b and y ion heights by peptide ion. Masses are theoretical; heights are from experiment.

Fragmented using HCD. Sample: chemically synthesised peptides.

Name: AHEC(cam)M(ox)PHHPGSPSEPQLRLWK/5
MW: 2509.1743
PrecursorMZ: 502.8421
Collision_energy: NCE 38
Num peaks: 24
147.113 54 y1
209.103 100 b2
314.196 8 y7+++
333.192 9 y2
338.146 30 b3
390.824 6 b10+++
418.572 5 y10+++
440.165 5 b7++
470.790 73 y7++
498.177 16 b4
508.695 40 b8++
578.827 8 y9++
585.732 7 b10++
602.377 7 y4
627.354 17 y10++
629.248 7 b11++
645.212 12 b5
670.870 5 y11++
715.461 34 y5
843.520 29 y6
879.324 26 b7
940.573 89 y7
1069.615 9 y8
1156.647 10 y9

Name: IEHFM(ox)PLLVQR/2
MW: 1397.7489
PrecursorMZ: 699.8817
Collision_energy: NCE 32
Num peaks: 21
175.119 15 y1
243.134 5 b2
303.178 7 y2
363.237 2 y6++
380.193 65 b3
402.246 9 y3
499.262 15 b8++
510.289 2 y8++
515.330 8 y4
527.261 18 b4
578.818 86 y9++
628.414 3 y5
643.340 9 y10++
674.297 15 b5
725.467 100 y6
872.502 29 y7
884.433 3 b7
997.518 3 b8
1019.571 27 y8
1096.586 1 b9
1156.630 4 y9

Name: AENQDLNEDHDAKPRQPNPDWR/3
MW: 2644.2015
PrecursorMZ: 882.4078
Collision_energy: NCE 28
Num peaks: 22
175.119 4 y1
201.087 8 b2
315.130 6 b3
361.198 100 y2
558.215 7 b5
583.297 11 y9++
647.344 6 y10++
682.863 25 y11++
740.376 4 y12++
784.374 3 y6
808.906 29 y13++
866.419 9 y14++
930.940 11 y15++
979.951 3 b17++
987.962 25 y16++
1044.504 22 y17++
1102.017 22 y18++
1143.012 44 b20++
1166.047 7 y19++
1223.068 9 y20++
1281.498 7 b11
1480.630 3 b13

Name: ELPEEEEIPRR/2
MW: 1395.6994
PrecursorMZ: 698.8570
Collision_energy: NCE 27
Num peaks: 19
175.119 12 y1
243.134 3 b2
335.703 1 y5++
400.225 5 y6++
428.273 9 y3
464.746 11 y7++
541.357 12 y4
577.794 100 y9++
598.272 1 b5
634.336 34 y10++
670.399 5 y5
727.314 4 b6
799.442 4 y6
856.357 5 b7
928.485 2 y7
969.441 2 b8
1057.527 1 y8
1154.580 6 y9
1222.595 6 b10

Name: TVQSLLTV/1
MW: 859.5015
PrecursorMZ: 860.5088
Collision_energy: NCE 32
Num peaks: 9
201.123 72 b2
219.134 32 y2
329.182 100 b3
332.218 5 y3
416.214 60 b4
529.298 28 b5
642.382 23 b6
660.393 5 y6
743.430 28 b7

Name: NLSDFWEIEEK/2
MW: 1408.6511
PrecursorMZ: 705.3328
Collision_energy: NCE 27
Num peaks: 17
147.113 3 y1
228.134 39 b2
276.155 6 y2
315.166 6 b3
405.198 9 y3
430.193 4 b4
518.282 11 y4
577.262 3 b5
647.325 14 y5
648.311 4 y10++
763.341 2 b6
833.404 23 y6
892.384 2 b7
980.472 16 y7
1095.499 24 y8
1182.531 100 y9
1295.615 1 y10

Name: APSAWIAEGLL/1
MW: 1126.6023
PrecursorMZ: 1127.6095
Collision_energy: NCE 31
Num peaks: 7
256.129 38 b3
327.166 37 b4
513.246 86 b5
626.330 100 b6
697.367 35 b7
826.409 28 b8
883.431 42 b9

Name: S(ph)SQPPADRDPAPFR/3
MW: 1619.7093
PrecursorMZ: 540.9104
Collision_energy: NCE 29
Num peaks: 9
175.119 2 y1
383.096 3 b3
419.240 1 y3
429.733 2 y7++
487.246 1 y8++
522.765 1 y9++
571.291 13 y10++
587.330 18 y5
619.817 100 y11++

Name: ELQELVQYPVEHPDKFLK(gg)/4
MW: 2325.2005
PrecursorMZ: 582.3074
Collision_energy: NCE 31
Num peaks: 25
243.134 6 b2
261.156 23 y1
371.193 11 b3
374.240 9 y2
431.245 3 y6++
441.907 11 y10+++
499.775 5 y7++
500.235 14 b4
521.308 2 y3
564.296 5 y8++
613.319 19 b5
613.830 4 y9++
649.403 3 y4
662.356 100 y10++
689.358 2 b17+++
712.388 11 b6
743.888 40 y11++
807.917 8 y12++
840.446 6 b7
857.452 5 y13++
861.483 24 y6
998.542 8 y7
1127.584 2 y8
1226.653 3 y9
1323.706 3 y10

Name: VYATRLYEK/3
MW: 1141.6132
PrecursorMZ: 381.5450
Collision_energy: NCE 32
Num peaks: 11
147.113 69 y1
263.139 10 b2
276.155 13 y2
405.229 17 y6++
439.219 10 y3
440.748 100 y7++
522.280 81 y8++
552.303 5 y4
708.404 12 y5
809.452 61 y6
880.489 58 y7

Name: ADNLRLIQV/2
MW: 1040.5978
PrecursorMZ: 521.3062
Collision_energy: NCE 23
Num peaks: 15
118.086 10 y1
187.071 9 b2
246.145 39 y2
301.114 7 b3
342.195 5 b6++
359.229 7 y3
398.737 12 b7++
462.767 58 b8++
570.299 7 b5
628.414 8 y5
683.383 21 b6
741.498 8 y6
796.468 100 b7
855.541 10 y7
924.526 31 b8

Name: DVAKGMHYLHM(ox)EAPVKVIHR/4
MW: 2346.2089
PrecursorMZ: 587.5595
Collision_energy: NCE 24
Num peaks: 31
175.119 21 y1
215.103 21 b2
262.669 14 y4++
326.716 21 y5++
370.181 14 b7++
424.777 7 y7++
425.262 29 y3
444.912 14 y11+++
451.713 21 b8++
460.295 29 y8++
476.885 14 b12+++
500.564 21 b13+++
508.255 21 b9++
524.330 36 y4
532.915 7 b14+++
536.961 14 y13+++
576.785 36 b10++
598.334 29 y10++
641.659 14 b17+++
645.334 86 y16+++
652.425 14 y5
666.864 57 y11++
688.033 36 y17+++
711.712 100 y18+++
714.824 14 b12++
723.406 29 y12++
725.040 21 b19+++
739.356 14 b7
750.342 29 b13++
848.403 36 b15++
912.450 14 b16++